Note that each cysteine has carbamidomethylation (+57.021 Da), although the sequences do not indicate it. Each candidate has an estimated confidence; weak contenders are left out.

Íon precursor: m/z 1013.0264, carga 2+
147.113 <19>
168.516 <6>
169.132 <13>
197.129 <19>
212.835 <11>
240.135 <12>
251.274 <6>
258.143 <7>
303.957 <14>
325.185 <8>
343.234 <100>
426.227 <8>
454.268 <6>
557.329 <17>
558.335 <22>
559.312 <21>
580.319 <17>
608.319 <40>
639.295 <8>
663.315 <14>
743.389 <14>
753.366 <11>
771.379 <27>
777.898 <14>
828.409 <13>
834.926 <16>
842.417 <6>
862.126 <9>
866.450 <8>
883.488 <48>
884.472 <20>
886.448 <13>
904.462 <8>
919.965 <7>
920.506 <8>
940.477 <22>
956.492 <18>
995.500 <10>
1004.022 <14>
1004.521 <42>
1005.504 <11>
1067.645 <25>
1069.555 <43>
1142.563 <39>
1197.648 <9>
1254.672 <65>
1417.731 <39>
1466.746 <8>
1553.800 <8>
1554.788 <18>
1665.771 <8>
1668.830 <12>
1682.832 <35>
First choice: VSAVNHYGKGEPVQSEPVK, probability 0.99
PTMs: none | Calculated mass: 2024.0327 Da | Precursor error: +2.7 ppm | Intensity explained: 79% | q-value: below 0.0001 | Protein match: Titin (Ttn, A2ASS6) | Position in protein: 22335-22353
Interpreted peaks:
147.113 <19> [y1]
168.516 <6> [?]
169.132 <13> [int(PV-28)]
197.129 <19> [int(PV)]
212.835 <11> [?]
240.135 <12> [b3-18]
251.274 <6> [?]
258.143 <7> [b3]
303.957 <14> [?]
325.185 <8> [int(PVQ)]
343.234 <100> [y3]
426.227 <8> [?]
454.268 <6> [y4-18]
557.329 <17> [?]
558.335 <22> [?]
559.312 <21> [y5]
580.319 <17> [a6]
608.319 <40> [b6]
639.295 <8> [?]
663.315 <14> [?]
743.389 <14> [a7]
753.366 <11> [b7-18]
771.379 <27> [b7]
777.898 <14> [y14^2]
828.409 <13> [b8]
834.926 <16> [y15^2]
842.417 <6> [?]
862.126 <9> [?]
866.450 <8> [y8-17]
883.488 <48> [y8]
884.472 <20> [y16^2]
886.448 <13> [?]
904.462 <8> [?]
919.965 <7> [y17^2]
920.506 <8> [?]
940.477 <22> [?]
956.492 <18> [b9]
995.500 <10> [b10-18]
1004.022 <14> [precursor-18^2]
1004.521 <42> [precursor-17^2]
1005.504 <11> [?]
1067.645 <25> [?]
1069.555 <43> [y10]
1142.563 <39> [b11]
1197.648 <9> [y11]
1254.672 <65> [y12]
1417.731 <39> [y13]
1466.746 <8> [b14]
1553.800 <8> [b15]
1554.788 <18> [y14]
1665.771 <8> [b16-17]
1668.830 <12> [y15]
1682.832 <35> [b16]

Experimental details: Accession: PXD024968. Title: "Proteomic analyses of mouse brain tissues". The sample analysed here came from Mus musculus. Proteins were digested with trypsin. Fragmentation by HCD; spectra measured on Q Exactive HF.